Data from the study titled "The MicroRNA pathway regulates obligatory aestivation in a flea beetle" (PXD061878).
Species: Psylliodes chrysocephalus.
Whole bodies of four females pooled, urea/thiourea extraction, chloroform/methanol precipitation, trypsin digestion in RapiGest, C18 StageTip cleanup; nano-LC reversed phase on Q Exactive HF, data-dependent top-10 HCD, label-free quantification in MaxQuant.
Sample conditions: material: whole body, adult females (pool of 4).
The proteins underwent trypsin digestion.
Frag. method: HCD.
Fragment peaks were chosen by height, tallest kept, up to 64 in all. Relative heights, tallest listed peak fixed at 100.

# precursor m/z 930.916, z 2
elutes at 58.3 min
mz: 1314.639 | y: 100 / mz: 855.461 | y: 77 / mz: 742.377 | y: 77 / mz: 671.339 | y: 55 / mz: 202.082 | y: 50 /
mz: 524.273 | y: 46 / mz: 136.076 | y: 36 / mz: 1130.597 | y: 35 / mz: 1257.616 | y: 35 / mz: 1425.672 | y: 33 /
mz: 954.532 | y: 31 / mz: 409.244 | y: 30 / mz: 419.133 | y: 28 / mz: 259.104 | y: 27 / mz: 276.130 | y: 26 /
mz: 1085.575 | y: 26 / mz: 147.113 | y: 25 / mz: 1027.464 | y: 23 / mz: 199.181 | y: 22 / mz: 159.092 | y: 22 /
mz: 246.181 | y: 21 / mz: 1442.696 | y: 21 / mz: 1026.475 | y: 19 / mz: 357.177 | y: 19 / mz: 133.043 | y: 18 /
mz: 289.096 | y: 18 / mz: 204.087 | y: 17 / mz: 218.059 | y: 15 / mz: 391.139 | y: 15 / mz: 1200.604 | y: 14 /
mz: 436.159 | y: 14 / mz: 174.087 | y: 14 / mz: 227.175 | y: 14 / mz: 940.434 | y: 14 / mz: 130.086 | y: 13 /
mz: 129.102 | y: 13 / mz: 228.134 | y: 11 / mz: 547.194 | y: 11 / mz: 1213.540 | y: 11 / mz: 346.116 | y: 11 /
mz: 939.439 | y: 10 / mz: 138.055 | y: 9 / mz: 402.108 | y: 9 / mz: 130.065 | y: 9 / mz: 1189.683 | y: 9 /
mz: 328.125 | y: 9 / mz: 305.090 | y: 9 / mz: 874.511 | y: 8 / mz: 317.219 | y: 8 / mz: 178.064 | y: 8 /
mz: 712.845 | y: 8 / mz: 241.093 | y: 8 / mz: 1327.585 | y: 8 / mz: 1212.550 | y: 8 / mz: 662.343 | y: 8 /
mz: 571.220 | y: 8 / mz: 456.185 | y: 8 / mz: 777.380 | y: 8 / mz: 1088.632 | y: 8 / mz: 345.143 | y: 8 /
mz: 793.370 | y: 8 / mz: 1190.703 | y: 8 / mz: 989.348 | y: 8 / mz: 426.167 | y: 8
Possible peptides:
1. NSGC[Carbamidomethyl]QGGDMVLAFDYVK, firm
Elemental formula: C79H121N21O27S2; Calculated monoisotopic mass: 1859.8182 Da; Matched intensity: 70%; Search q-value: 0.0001; Source protein: Uncharacterized protein (PSYICH_LOCUS68, A0A9P0CHE6); Residues: 167-183
Explained peaks:
mz: 1314.639 | y: 100 | assignment: y12 / mz: 855.461 | y: 77 | assignment: y7 / mz: 742.377 | y: 77 | assignment: y6 / mz: 671.339 | y: 55 | assignment: y5 / mz: 202.082 | y: 50 | assignment: b2 /
mz: 524.273 | y: 46 | assignment: y4 / mz: 136.076 | y: 36 | assignment: Y immonium / mz: 1130.597 | y: 35 | assignment: none / mz: 1257.616 | y: 35 | assignment: y11 / mz: 1425.672 | y: 33 | assignment: y13-NH3 /
mz: 954.532 | y: 31 | assignment: y8 / mz: 409.244 | y: 30 | assignment: y3 / mz: 419.133 | y: 28 | assignment: b4 / mz: 259.104 | y: 27 | assignment: b3 / mz: 276.130 | y: 26 | assignment: none /
mz: 1085.575 | y: 26 | assignment: y9 / mz: 147.113 | y: 25 | assignment: y1 / mz: 1027.464 | y: 23 | assignment: none / mz: 199.181 | y: 22 | assignment: none / mz: 159.092 | y: 22 | assignment: none /
mz: 246.181 | y: 21 | assignment: y2 / mz: 1442.696 | y: 21 | assignment: y13 / mz: 1026.475 | y: 19 | assignment: none / mz: 357.177 | y: 19 | assignment: none / mz: 133.043 | y: 18 | assignment: C(cam) immonium /
mz: 289.096 | y: 18 | assignment: internal-C[Carbamidomethyl]Q / mz: 204.087 | y: 17 | assignment: none / mz: 218.059 | y: 15 | assignment: internal-GC[Carbamidomethyl] / mz: 391.139 | y: 15 | assignment: a4 / mz: 1200.604 | y: 14 | assignment: y10 /
mz: 436.159 | y: 14 | assignment: none / mz: 174.087 | y: 14 | assignment: a2 / mz: 227.175 | y: 14 | assignment: none / mz: 940.434 | y: 14 | assignment: none / mz: 130.086 | y: 13 | assignment: y1-NH3 /
mz: 129.102 | y: 13 | assignment: y1-H2O / mz: 228.134 | y: 11 | assignment: none / mz: 547.194 | y: 11 | assignment: b5 / mz: 1213.540 | y: 11 | assignment: none / mz: 346.116 | y: 11 | assignment: internal-GC[Carbamidomethyl]Q /
mz: 939.439 | y: 10 | assignment: none / mz: 138.055 | y: 9 | assignment: none / mz: 402.108 | y: 9 | assignment: b4-NH3 / mz: 130.065 | y: 9 | assignment: none / mz: 1189.683 | y: 9 | assignment: none /
mz: 328.125 | y: 9 | assignment: none / mz: 305.090 | y: 9 | assignment: internal-SGC[Carbamidomethyl] / mz: 874.511 | y: 8 | assignment: none / mz: 317.219 | y: 8 | assignment: none / mz: 178.064 | y: 8 | assignment: none /
mz: 712.845 | y: 8 | assignment: y13-H2O++ / mz: 241.093 | y: 8 | assignment: b3-H2O / mz: 1327.585 | y: 8 | assignment: none / mz: 1212.550 | y: 8 | assignment: none / mz: 662.343 | y: 8 | assignment: none /
mz: 571.220 | y: 8 | assignment: none / mz: 456.185 | y: 8 | assignment: none / mz: 777.380 | y: 8 | assignment: none / mz: 1088.632 | y: 8 | assignment: none / mz: 345.143 | y: 8 | assignment: none /
mz: 793.370 | y: 8 | assignment: none / mz: 1190.703 | y: 8 | assignment: none / mz: 989.348 | y: 8 | assignment: b10-NH3 / mz: 426.167 | y: 8 | assignment: internal-FDY